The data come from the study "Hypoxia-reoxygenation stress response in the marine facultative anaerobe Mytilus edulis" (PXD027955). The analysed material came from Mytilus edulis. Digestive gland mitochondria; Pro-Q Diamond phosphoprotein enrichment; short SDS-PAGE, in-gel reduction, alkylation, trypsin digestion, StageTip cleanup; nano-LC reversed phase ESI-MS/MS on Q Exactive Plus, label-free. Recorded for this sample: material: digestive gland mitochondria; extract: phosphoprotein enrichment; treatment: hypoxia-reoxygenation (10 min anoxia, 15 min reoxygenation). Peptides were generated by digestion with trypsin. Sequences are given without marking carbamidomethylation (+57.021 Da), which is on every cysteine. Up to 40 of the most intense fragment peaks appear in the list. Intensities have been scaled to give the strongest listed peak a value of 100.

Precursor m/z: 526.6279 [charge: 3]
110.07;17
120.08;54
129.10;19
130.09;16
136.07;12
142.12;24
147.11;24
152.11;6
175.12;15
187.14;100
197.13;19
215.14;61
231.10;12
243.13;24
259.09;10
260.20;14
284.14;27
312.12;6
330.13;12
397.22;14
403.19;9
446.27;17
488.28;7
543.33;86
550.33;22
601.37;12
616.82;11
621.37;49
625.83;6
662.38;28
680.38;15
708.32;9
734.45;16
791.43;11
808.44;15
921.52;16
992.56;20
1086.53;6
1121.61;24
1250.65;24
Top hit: ITIEEALQHPWIK [secure, 99%]
Modified residues: none | Chemical formula: C74H116N18O20 | Precursor error: +0.3 ppm | Share of listed intensity explained: 67% | Bonds covered: 11 of 12 | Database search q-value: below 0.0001 | Taxon: Mytilus edulis
Peaks accounted for: 147.11: y1, 260.20: y2, 446.27: y3, 543.33: y4, 680.38: y5, 808.44: y6, 921.52: y7, 992.56: y8, 1121.61: y9, 1250.65: y10, 625.83: y10++, 215.14: b2, 129.10: y1-H2O, 130.09: y1-NH3, 616.82: y10-H2O++, 197.13: b2-H2O, 187.14: a2, 231.10: int(EE-CO), 243.13: int(IE), 259.09: int(EE), 284.14: int(PW), 312.12: int(EEA-H2O), 330.13: int(EEA), 110.07: Imm-H